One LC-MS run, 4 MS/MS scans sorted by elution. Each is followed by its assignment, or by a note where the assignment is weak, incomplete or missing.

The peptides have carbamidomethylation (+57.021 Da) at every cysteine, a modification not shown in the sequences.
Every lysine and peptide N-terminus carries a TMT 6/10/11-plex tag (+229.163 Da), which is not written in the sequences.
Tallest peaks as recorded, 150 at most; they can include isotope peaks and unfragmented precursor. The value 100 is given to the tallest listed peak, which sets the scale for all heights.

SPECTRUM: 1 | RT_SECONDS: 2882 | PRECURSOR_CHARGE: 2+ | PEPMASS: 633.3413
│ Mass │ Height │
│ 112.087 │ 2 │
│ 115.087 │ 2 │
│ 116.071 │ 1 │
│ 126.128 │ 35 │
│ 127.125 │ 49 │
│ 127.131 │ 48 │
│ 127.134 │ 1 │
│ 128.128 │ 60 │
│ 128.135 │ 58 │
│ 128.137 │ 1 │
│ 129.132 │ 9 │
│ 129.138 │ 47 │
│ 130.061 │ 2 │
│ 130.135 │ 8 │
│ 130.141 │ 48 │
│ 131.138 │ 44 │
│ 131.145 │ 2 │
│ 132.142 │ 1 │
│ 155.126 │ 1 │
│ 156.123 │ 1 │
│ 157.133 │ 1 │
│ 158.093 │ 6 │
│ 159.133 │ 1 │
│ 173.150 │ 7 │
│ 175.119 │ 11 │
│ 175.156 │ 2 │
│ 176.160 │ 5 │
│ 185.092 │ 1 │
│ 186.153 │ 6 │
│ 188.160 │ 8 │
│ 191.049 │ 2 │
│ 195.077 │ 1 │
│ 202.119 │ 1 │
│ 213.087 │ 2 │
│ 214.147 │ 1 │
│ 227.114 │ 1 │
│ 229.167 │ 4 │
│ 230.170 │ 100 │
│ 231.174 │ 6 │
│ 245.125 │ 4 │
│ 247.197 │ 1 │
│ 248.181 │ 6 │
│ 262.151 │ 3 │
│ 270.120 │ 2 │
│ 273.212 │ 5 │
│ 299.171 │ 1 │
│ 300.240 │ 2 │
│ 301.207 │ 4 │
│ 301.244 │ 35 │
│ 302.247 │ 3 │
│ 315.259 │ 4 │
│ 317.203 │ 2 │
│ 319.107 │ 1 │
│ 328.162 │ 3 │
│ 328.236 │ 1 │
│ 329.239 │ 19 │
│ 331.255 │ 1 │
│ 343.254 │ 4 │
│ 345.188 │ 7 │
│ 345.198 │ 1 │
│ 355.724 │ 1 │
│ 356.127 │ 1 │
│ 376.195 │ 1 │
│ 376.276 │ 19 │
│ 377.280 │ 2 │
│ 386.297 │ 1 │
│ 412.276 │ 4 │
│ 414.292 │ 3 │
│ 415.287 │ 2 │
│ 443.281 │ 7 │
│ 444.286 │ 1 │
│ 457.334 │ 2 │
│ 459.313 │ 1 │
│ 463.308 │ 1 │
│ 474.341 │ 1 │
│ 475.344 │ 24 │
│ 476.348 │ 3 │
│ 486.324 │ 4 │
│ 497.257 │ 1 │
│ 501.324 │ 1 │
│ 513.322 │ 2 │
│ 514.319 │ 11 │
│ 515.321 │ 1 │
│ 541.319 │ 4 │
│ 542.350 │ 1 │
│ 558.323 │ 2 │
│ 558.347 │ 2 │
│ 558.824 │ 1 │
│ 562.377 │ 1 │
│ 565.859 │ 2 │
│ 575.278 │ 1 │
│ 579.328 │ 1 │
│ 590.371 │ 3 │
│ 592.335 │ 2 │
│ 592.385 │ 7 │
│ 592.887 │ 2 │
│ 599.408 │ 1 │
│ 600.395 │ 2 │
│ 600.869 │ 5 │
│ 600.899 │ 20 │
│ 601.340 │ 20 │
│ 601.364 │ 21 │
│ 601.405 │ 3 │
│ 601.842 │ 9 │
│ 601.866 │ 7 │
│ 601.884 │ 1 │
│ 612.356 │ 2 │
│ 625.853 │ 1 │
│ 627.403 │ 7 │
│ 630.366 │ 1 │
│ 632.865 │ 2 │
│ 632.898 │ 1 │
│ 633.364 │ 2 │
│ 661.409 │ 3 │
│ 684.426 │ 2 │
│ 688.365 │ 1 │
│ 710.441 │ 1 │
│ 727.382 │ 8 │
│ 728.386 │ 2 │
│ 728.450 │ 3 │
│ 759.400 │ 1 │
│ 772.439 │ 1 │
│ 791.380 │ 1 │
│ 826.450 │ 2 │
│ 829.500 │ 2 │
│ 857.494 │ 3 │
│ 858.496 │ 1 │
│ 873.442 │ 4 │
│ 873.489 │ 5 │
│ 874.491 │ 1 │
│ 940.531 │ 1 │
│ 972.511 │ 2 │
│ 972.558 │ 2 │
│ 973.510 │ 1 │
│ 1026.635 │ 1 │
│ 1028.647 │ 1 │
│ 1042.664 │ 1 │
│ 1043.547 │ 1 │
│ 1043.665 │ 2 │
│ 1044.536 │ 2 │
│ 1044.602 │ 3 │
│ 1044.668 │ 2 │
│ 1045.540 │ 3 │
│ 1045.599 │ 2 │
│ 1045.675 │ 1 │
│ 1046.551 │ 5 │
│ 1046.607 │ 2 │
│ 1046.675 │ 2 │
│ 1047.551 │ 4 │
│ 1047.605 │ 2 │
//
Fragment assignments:
m/z 175.12: y1
m/z 262.15: y2
m/z 329.24: b1
m/z 443.28: b2
m/z 514.32: b3
m/z 627.40: b4
m/z 728.45: b5
m/z 857.49: b6
m/z 158.09: y1-NH3
m/z 245.13: y2-NH3
m/z 345.19: y3-CH4SO
m/z 575.28: y5-CH4SO
m/z 688.37: y6-CH4SO
m/z 759.40: y7-CH4SO
m/z 873.44: y8-CH4SO
m/z 710.44: b5-H2O
m/z 940.53: b7-CH4SO
m/z 301.24: a1
m/z 415.29: a2
m/z 486.32: a3
m/z 599.41: a4
m/z 829.50: a6
m/z 601.34: parent-CH4SO 2+
m/z 299.17: int(NAL)
m/z 112.09: immonium R-NH3
m/z 230.17: whole tag
m/z 126.13: reporter
m/z 127.13: reporter
m/z 127.13: reporter
m/z 127.13: reporter
m/z 128.13: reporter
m/z 128.14: reporter
m/z 128.14: reporter
m/z 129.13: reporter
m/z 129.14: reporter
m/z 130.14: reporter
m/z 130.14: reporter
m/z 131.14: reporter
m/z 131.15: reporter
m/z 132.14: reporter iso1
m/z 231.17: whole tag iso1
m/z 302.25: a1 iso1
m/z 444.29: b2 iso1
m/z 515.32: b3 iso1
m/z 601.84: parent-CH4SO 2+ iso1
m/z 858.50: b6 iso1
Interpretation: VNALTEM[Oxidation]SR 95%

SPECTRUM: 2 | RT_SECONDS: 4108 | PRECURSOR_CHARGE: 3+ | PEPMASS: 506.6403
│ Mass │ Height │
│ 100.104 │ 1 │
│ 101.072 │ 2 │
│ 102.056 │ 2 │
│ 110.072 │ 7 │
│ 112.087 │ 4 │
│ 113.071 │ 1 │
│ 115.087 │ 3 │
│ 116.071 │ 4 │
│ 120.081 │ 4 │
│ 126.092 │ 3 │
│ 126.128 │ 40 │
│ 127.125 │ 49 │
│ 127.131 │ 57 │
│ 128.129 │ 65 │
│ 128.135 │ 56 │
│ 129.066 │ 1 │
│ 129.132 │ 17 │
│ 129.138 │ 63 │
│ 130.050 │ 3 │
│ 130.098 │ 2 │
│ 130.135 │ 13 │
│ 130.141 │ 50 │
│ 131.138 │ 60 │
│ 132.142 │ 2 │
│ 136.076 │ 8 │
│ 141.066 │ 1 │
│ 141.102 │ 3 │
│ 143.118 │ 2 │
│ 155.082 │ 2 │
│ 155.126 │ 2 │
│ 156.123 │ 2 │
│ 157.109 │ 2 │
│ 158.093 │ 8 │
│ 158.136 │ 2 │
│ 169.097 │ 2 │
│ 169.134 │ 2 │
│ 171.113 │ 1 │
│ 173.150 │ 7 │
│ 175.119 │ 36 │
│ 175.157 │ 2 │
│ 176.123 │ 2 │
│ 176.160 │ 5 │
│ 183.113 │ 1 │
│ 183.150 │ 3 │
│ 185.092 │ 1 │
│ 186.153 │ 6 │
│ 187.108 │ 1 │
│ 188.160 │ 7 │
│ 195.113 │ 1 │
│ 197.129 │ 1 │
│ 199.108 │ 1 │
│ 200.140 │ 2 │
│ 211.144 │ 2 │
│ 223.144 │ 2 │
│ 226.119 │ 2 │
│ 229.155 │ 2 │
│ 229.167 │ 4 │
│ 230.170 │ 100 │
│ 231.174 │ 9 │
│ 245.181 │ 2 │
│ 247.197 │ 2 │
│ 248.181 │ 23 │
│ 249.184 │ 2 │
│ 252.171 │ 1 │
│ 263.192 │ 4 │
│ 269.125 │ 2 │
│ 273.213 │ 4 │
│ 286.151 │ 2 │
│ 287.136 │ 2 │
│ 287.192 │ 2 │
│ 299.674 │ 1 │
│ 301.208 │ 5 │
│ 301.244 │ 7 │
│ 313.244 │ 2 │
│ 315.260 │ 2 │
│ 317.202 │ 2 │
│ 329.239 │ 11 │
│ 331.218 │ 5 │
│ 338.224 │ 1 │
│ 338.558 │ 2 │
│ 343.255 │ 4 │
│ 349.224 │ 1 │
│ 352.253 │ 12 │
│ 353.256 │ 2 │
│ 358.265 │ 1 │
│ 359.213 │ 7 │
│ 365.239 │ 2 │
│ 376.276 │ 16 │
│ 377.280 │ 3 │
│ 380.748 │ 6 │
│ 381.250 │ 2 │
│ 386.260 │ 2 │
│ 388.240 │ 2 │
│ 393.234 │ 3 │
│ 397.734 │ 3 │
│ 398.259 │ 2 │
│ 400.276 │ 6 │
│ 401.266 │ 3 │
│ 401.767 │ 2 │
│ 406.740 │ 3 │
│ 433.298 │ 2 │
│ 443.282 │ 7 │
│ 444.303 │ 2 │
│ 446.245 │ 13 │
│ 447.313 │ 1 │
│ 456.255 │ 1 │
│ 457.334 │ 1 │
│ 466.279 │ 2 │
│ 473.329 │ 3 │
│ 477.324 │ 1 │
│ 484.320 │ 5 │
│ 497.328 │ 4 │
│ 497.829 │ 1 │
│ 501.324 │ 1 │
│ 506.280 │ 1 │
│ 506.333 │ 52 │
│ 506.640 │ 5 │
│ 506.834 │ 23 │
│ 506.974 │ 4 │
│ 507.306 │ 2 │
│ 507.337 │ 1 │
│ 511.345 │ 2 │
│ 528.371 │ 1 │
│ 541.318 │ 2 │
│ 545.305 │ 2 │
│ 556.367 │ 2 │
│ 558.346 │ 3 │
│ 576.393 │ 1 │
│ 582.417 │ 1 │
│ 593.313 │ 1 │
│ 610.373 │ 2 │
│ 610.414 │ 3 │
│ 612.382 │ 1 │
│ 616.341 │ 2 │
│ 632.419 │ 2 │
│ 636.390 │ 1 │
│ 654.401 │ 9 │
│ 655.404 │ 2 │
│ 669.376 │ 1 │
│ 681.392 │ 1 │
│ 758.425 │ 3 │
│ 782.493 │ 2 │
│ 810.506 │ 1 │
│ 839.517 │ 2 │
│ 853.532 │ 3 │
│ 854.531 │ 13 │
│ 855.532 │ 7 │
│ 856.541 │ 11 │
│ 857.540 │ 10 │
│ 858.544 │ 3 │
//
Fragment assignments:
m/z 175.12: y1
m/z 380.75: y4 2+
m/z 359.21: y7 3+
m/z 329.24: b1
m/z 443.28: b2
m/z 556.37: b3
m/z 758.43: b5
m/z 558.35: b6 2+
m/z 157.11: y1-H2O
m/z 158.09: y1-NH3
m/z 286.15: y2-H2O
m/z 287.14: y2-NH3
m/z 301.24: a1
m/z 528.37: a3
m/z 506.64: parent 3+
m/z 102.06: immonium E
m/z 112.09: immonium R-NH3
m/z 230.17: whole tag
m/z 126.13: reporter
m/z 127.13: reporter
m/z 127.13: reporter
m/z 128.13: reporter
m/z 128.14: reporter
m/z 129.13: reporter
m/z 129.14: reporter
m/z 130.14: reporter
m/z 130.14: reporter
m/z 131.14: reporter
m/z 132.14: reporter iso1
m/z 176.12: y1 iso1
m/z 231.17: whole tag iso1
m/z 381.25: y4 2+ iso1
m/z 506.97: parent 3+ iso1
m/z 507.31: parent 3+ iso2
Interpretation: VNISDKVER 70%

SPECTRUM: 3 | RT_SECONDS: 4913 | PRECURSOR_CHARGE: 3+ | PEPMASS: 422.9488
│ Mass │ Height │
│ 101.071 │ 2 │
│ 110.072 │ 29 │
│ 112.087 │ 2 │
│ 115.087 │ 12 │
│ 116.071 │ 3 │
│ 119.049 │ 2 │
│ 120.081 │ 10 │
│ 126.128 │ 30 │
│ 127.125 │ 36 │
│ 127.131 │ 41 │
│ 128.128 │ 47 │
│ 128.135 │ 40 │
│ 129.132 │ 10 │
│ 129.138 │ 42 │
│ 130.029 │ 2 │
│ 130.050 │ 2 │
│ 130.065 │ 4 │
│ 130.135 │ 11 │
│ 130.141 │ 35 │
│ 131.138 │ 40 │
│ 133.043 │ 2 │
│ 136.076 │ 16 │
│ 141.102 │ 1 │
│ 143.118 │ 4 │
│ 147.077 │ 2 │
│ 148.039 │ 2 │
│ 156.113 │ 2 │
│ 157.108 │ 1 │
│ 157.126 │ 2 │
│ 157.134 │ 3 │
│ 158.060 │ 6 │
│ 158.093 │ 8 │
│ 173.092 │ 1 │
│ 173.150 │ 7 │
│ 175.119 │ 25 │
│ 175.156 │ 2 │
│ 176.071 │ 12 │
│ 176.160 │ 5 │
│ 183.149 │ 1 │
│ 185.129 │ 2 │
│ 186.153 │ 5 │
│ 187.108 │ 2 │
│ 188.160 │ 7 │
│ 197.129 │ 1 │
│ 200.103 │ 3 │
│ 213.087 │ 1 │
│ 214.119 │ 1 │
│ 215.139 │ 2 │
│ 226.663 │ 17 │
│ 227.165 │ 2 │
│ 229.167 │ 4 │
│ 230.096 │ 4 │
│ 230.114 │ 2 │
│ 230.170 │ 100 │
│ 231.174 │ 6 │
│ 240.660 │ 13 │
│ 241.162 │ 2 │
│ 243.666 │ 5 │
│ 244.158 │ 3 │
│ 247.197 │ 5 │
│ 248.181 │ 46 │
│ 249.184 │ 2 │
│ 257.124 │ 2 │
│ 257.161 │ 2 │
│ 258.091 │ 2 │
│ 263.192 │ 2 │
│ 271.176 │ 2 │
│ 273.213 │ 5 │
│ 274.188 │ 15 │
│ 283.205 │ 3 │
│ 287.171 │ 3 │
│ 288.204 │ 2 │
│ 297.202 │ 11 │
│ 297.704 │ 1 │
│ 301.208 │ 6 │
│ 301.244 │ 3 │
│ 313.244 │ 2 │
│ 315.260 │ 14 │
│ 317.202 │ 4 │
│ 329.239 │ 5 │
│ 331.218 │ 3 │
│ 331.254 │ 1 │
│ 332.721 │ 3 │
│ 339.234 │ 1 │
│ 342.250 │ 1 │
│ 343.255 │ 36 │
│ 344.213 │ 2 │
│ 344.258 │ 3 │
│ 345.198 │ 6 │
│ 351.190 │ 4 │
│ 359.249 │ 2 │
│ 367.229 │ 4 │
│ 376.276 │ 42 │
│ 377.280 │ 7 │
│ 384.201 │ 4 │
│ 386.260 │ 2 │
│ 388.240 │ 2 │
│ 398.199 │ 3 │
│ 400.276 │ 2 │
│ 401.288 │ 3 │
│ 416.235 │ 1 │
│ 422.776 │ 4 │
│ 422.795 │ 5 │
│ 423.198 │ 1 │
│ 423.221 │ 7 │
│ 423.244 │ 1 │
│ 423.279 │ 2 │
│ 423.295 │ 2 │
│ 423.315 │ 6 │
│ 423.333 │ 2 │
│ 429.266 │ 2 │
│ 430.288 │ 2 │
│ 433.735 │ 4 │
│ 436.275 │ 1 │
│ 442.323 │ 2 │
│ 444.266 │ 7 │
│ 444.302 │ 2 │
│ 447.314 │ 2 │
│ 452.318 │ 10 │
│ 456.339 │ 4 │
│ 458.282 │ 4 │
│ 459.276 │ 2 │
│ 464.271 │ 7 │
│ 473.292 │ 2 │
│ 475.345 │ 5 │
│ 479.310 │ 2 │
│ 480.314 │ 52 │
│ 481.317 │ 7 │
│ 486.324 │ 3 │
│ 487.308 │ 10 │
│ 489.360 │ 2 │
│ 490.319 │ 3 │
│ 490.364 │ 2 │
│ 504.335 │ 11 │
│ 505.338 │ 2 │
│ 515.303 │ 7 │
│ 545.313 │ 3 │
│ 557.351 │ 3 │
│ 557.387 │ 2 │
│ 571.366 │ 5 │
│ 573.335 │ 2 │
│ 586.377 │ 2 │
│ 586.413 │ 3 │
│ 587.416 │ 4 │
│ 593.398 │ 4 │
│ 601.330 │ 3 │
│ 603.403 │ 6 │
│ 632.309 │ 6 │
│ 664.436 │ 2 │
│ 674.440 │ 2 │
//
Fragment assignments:
m/z 376.28: y1
m/z 504.34: y2
m/z 603.40: y3
m/z 674.44: y4
m/z 343.26: b1
m/z 480.31: b2
m/z 240.66: b2 2+
m/z 593.40: b3
m/z 297.20: b3 2+
m/z 664.44: b4
m/z 332.72: b4 2+
m/z 359.25: y1-NH3
m/z 486.32: y2-H2O
m/z 487.31: y2-NH3
m/z 244.16: y2-NH3 2+
m/z 586.38: y3-NH3
m/z 315.26: a1
m/z 452.32: a2
m/z 101.07: immonium Q
m/z 110.07: immonium H
m/z 230.17: whole tag
m/z 126.13: reporter
m/z 127.13: reporter
m/z 127.13: reporter
m/z 128.13: reporter
m/z 128.14: reporter
m/z 129.13: reporter
m/z 129.14: reporter
m/z 130.14: reporter
m/z 130.14: reporter
m/z 131.14: reporter
m/z 231.17: whole tag iso1
m/z 241.16: b2 2+ iso1
m/z 297.70: b3 2+ iso1
m/z 344.26: b1 iso1
m/z 377.28: y1 iso1
m/z 481.32: b2 iso1
m/z 505.34: y2 iso1
Interpretation: LHLAVQK 80%

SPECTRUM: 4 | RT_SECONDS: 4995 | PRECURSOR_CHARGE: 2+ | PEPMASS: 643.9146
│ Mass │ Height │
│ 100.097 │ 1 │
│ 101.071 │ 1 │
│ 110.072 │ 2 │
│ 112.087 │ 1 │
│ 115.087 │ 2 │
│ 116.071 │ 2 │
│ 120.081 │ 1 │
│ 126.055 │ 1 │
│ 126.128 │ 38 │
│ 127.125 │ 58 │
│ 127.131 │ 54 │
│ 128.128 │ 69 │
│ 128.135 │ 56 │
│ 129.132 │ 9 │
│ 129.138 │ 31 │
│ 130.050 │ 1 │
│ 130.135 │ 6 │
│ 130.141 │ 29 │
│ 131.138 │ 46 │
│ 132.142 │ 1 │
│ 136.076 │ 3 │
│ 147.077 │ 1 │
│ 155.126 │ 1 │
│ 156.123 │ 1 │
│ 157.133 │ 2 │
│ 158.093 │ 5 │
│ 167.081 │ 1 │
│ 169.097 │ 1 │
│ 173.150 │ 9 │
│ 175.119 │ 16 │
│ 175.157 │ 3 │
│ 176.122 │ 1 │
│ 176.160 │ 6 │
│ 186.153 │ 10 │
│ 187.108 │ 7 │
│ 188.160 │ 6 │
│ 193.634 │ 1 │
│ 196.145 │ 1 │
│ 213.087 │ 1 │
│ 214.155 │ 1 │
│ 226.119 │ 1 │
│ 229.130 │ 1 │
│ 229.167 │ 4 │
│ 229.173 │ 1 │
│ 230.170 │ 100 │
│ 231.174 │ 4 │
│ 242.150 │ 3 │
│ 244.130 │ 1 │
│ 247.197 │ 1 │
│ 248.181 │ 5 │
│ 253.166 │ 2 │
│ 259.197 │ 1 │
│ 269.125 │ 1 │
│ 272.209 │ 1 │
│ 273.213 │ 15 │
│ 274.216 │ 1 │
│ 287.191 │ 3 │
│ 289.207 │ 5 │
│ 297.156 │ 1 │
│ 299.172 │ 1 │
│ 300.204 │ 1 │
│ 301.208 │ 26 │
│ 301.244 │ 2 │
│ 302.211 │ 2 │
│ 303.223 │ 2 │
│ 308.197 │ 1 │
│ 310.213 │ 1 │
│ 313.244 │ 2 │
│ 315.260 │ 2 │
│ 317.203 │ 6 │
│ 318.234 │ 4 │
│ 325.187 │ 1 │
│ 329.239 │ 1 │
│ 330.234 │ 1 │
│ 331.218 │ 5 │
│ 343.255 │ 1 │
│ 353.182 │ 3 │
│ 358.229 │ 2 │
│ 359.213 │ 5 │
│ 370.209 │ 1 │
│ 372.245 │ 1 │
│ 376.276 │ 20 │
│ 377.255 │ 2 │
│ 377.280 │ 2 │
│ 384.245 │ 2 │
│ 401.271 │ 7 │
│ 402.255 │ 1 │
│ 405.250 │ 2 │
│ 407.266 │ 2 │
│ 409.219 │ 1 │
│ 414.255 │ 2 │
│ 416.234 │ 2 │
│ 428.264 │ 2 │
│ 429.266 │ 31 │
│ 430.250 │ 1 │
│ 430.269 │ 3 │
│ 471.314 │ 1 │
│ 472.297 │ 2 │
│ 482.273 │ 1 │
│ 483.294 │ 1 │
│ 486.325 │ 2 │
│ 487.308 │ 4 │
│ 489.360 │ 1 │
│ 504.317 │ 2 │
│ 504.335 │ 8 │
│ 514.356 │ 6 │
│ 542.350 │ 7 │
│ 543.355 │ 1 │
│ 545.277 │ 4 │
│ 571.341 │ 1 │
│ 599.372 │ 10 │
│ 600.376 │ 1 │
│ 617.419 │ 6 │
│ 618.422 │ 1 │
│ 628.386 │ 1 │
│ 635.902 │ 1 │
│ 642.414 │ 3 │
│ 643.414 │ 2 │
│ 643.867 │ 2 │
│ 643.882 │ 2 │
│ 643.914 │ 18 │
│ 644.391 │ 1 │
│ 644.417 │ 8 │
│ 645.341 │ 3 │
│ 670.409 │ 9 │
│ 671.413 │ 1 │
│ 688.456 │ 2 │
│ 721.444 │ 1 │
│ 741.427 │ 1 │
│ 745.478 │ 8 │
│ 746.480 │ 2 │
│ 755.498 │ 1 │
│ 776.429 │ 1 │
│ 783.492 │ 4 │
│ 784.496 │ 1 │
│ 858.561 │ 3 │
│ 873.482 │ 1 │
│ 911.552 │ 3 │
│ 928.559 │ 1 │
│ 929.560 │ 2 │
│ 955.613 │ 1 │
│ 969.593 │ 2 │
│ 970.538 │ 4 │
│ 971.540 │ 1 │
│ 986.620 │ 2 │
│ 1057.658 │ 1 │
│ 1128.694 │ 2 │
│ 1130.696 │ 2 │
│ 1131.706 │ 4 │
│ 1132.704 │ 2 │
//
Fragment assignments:
m/z 376.28: y1
m/z 504.34: y2
m/z 617.42: y3
m/z 688.46: y4
m/z 745.48: y5
m/z 858.56: y6
m/z 986.62: y7
m/z 301.21: b1
m/z 429.27: b2
m/z 542.35: b3
m/z 599.37: b4
m/z 670.41: b5
m/z 783.49: b6
m/z 911.55: b7
m/z 486.33: y2-H2O
m/z 487.31: y2-NH3
m/z 969.59: y7-NH3
m/z 273.21: a1
m/z 401.27: a2
m/z 514.36: a3
m/z 642.41: a5
m/z 755.50: a6
m/z 643.91: parent 2+
m/z 242.15: int(IGA)
m/z 299.17: int(QIG)
m/z 370.21: int(QIGA)
m/z 101.07: immonium Q
m/z 230.17: whole tag
m/z 126.13: reporter
m/z 127.13: reporter
m/z 127.13: reporter
m/z 128.13: reporter
m/z 128.14: reporter
m/z 129.13: reporter
m/z 129.14: reporter
m/z 130.14: reporter
m/z 130.14: reporter
m/z 131.14: reporter
m/z 132.14: reporter iso1
m/z 231.17: whole tag iso1
m/z 274.22: a1 iso1
m/z 302.21: b1 iso1
m/z 377.28: y1 iso1
m/z 430.27: b2 iso1
m/z 543.36: b3 iso1
m/z 600.38: b4 iso1
m/z 618.42: y3 iso1
m/z 643.41: a5 iso1
m/z 644.42: parent 2+ iso1
m/z 671.41: b5 iso1
m/z 746.48: y5 iso1
m/z 784.50: b6 iso1
Interpretation: AQIGALQK 95%

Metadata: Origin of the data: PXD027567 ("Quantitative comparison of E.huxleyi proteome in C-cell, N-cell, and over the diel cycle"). The biological material was derived from Emiliania huxleyi. Protein cleavage by trypsin. The instrument was Q Exactive HF, and the fragmentation method was HCD.